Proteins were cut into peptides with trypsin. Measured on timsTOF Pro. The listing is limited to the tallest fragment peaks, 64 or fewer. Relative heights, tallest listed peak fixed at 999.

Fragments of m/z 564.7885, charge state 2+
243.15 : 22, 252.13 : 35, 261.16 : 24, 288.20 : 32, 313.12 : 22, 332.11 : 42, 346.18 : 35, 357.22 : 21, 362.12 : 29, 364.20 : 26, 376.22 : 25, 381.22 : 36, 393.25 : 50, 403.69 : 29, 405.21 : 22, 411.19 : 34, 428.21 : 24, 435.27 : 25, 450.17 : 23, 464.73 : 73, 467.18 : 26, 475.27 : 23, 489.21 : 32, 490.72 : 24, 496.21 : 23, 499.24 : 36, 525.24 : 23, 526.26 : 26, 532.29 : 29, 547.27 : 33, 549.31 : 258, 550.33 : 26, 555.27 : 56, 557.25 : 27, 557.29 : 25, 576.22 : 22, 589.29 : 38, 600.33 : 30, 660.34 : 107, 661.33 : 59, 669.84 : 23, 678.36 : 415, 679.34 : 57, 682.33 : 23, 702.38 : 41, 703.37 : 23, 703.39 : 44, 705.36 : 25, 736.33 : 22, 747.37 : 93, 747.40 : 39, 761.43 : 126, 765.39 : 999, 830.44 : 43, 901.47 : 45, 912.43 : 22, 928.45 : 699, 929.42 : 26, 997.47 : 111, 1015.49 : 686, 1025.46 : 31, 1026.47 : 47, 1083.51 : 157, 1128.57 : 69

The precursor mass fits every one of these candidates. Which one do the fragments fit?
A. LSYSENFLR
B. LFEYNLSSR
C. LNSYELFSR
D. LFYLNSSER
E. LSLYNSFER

The answer is A. Matching the b and y ions to the spectrum gives 8 for A, 2 for B, 1 for C, 3 for D and 4 for E.

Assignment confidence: 99%
Labelled peaks: y2 at 288.20 | b3-18 at 346.18 | y3 at 435.27 | y7^2 at 464.73 | internal SYSE at 467.18 | y8-18^2 at 499.24 | y4-17 at 532.29 | y4 at 549.31 | y5-18 at 660.34 | y5-17 at 661.33 | y5 at 678.36 | y6 at 765.39 | y7 at 928.45 | y8-18 at 997.47 | y8 at 1015.49 | prec at 1128.57